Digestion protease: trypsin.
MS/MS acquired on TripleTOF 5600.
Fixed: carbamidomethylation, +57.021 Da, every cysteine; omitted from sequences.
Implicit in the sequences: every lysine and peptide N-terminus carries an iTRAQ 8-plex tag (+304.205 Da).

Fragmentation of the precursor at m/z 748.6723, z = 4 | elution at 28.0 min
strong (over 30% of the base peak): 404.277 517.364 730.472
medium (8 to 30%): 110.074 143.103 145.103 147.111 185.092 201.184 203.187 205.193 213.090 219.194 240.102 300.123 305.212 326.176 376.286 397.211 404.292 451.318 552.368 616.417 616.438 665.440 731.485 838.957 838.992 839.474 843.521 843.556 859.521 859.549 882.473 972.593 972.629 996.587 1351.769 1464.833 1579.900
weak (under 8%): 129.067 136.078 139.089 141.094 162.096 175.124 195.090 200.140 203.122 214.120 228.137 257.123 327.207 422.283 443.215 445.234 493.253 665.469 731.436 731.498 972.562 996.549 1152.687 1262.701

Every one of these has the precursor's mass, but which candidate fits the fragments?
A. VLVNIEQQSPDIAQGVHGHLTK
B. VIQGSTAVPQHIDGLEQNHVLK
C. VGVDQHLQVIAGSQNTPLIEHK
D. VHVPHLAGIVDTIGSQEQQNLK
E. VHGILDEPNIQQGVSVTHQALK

Result: A, VLVNIEQQSPDIAQGVHGHLTK. In terms of matched b and y ions, the counts are 17 for A, 3 for B, 3 for C, 3 for D and 2 for E.

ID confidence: almost certain
Peak labels: 451.318 -> y1, 552.368 -> y2, 665.440 -> y3, 859.521 -> y5, 996.587 -> y6, 1152.687 -> y8, 1351.769 -> y10, 1464.833 -> y11, 1579.900 -> y12, 838.957 -> y13++, 882.473 -> y14++, 404.277 -> b1, 517.364 -> b2, 616.438 -> b3, 730.472 -> b4, 843.556 -> b5, 972.593 -> b6, 1262.701 -> b21-NH3++, 376.286 -> a1, 185.092 -> int SP, 257.123 -> int QQ, 110.074 -> immonium H, 305.212 -> cleaved tag